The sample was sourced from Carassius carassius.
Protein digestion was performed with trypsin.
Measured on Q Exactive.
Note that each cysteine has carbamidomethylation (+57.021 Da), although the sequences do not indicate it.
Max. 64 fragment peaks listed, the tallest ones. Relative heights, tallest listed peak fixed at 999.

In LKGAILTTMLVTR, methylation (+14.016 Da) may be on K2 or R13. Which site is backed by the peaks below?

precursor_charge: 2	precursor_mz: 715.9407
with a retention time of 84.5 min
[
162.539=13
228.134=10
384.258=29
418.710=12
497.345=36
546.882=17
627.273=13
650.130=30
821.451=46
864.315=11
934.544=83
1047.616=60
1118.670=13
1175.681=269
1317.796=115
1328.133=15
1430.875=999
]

So it is K2: LK(me)GAILTTMLVTR. It is K2, and not R13, that fits y8 at 934.544, y9 at 1047.616 and y11 at 1175.681.

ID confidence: high, 90%
Peaks accounted for:
384.26	b4
497.35	b5
821.45	y7
934.54	y8
1047.62	y9
1118.67	y10
1175.68	y11
1317.80	y12
1430.88	parent